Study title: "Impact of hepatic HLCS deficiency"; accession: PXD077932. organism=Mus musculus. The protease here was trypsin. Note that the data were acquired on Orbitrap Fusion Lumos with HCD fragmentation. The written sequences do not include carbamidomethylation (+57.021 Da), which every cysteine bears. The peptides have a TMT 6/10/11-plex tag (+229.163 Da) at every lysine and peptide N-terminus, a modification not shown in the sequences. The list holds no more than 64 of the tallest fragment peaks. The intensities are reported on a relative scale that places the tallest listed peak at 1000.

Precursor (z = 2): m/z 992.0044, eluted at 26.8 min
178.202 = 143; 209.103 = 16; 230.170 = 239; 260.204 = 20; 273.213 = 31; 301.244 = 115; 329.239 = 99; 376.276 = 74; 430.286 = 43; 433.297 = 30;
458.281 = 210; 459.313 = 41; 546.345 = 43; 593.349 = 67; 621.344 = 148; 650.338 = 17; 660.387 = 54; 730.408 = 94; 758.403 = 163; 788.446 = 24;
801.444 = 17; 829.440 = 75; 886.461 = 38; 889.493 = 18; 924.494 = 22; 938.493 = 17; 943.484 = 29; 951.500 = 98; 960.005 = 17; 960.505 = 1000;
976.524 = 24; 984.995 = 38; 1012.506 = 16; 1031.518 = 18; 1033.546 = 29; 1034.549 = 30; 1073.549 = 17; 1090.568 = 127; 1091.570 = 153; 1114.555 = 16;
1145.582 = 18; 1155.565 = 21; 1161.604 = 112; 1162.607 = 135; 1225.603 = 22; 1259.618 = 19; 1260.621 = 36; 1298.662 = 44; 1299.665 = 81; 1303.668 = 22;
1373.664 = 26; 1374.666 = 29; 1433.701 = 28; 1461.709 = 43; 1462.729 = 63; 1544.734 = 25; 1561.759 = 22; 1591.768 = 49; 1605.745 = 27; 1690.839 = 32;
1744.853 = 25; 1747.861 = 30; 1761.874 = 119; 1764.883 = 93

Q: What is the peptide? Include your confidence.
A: VEYHAGGSTQNSM[Oxidation]K [99%]

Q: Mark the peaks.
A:
* 376.276 = y1
* 1225.603 = y10
* 329.239 = b1
* 458.281 = b2
* 621.344 = b3
* 758.403 = b4
* 829.440 = b5
* 886.461 = b6
* 943.484 = b7
* 1259.618 = b10
* 1373.664 = b11
* 459.313 = y2-CH4SO
* 546.345 = y3-CH4SO
* 660.387 = y4-CH4SO
* 788.446 = y5-CH4SO
* 889.493 = y6-CH4SO
* 976.524 = y7-CH4SO
* 1033.546 = y8-CH4SO
* 1090.568 = y9-CH4SO
* 1161.604 = y10-CH4SO
* 1298.662 = y11-CH4SO
* 1012.506 = b8-H2O
* 301.244 = a1
* 430.286 = a2
* 593.349 = a3
* 730.408 = a4
* 801.444 = a5
* 960.005 = p-CH4SO 2+
* 230.170 = cleaved tag
* 1034.549 = y8-CH4SO 13C
* 1091.570 = y9-CH4SO 13C
* 1162.607 = y10-CH4SO 13C
* 1374.666 = b11 13C

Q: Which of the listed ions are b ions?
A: b1, b2, b3, b4, b5, b6, b7, b10 and b11.

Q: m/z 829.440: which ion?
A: m/z 829.440 represents b5, namely the first 5 residues (VEYHA), charge 1+.

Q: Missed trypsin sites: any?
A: None present.

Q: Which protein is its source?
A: Adenosine kinase (Adk, P55264), residues 74 to 87.